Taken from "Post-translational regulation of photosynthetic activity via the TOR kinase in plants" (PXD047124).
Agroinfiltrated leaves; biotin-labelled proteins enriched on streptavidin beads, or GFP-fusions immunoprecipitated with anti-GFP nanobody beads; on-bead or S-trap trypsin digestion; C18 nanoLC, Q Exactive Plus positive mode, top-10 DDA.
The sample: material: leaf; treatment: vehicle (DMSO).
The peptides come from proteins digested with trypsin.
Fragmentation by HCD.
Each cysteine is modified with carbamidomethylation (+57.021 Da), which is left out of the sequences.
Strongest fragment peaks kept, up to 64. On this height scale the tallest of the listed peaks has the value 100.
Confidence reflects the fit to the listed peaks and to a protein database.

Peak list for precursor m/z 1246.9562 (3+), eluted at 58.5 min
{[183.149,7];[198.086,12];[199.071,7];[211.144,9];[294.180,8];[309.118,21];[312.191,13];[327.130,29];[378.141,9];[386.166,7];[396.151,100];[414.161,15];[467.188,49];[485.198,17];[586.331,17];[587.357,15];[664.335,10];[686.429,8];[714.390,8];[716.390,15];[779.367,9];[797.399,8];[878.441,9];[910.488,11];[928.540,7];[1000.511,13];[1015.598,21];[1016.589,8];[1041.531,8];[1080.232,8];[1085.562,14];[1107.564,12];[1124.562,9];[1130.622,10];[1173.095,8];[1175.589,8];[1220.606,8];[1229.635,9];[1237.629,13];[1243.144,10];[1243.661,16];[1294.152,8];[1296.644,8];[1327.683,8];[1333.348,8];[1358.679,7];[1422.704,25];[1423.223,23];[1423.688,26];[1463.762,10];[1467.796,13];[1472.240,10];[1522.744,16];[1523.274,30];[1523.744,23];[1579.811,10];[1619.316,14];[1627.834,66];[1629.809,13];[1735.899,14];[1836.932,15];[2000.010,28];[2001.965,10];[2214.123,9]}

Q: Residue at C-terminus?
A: K, that is, lysine.

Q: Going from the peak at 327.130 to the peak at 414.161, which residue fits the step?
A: Gap: 87.031 | Match: serine (S) | Residue mass: 87.032

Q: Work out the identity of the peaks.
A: 396.151 -> b4-H2O, 1627.834 -> y29^2, 467.188 -> b5-H2O, 327.130 -> b3, 2000.010 -> y18, 1422.704 -> y25^2, 1015.598 -> y9, 309.118 -> b3-H2O, 485.198 -> b5, 1522.744 -> y27^2, 1836.932 -> y17, 414.161 -> b4, 587.357 -> y5, 1735.899 -> y16, 1619.316 -> y29-NH3^2, 1000.511 -> y18^2, 312.191 -> internal PLT, 1107.564 -> y20^2, 1463.762 -> y13, 1472.240 -> y26^2, 1130.622 -> y10, 1229.635 -> y22^2, 211.144 -> internal PL, 779.367 -> b8-NH3, 2214.123 -> y20, 686.429 -> y6, 294.180 -> y5^2, 1173.095 -> y21^2, 386.166 -> a4, 928.540 -> y8, 183.149 -> internal PL-CO, 199.071 -> b2

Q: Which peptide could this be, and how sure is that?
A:
1) [Gln->pyro-Glu]-QSQSAPLTVEEQIMTIYTGTNGYLDSLEVGQVRK [high, 99%]

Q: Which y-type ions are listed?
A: y5, y6, y8, y9, y10, y13, y16, y17, y18, y20, y21, y22, y25, y26, y27 and y29.

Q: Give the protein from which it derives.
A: ATP synthase subunit alpha, chloroplastic (atpA, Q3C1H4, Nicotiana sylvestris), residues 423 to 456; the same sequence is also encoded elsewhere (other genes: 1).

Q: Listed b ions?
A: b2, b3, b4 and b5.